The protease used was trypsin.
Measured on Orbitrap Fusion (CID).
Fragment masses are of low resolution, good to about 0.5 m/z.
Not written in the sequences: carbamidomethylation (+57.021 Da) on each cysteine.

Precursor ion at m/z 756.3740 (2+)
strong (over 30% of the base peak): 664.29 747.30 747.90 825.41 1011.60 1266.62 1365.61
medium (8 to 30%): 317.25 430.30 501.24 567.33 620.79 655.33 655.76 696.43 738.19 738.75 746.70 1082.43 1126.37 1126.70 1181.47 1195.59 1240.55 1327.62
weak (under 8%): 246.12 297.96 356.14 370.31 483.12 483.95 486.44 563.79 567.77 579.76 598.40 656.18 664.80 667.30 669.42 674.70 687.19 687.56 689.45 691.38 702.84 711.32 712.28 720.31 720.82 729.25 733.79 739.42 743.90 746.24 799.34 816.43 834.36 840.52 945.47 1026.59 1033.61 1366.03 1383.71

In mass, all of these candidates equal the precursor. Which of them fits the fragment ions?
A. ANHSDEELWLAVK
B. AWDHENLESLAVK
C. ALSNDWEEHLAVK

C = ALSNDWEEHLAVK. Matching the b and y ions to the spectrum gives 11 for A, 9 for B and 23 for C.

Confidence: 0.99
Ion assignments:
246.12,y2
317.25,y3
430.30,y4
567.33,y5
696.43,y6
825.41,y7
1011.60,y8
1126.37,y9
563.79,y9^2
1240.55,y10
620.79,y10^2
1327.62,y11
664.29,y11^2
720.82,y12^2
501.24,b5
687.19,b6
816.43,b7
945.47,b8
1082.43,b9
1195.59,b10
1266.62,b11
1365.61,b12
655.33,y11-H2O^2
483.12,b5-H2O
669.42,b6-H2O
799.34,b7-NH3
747.30,precursor-H2O^2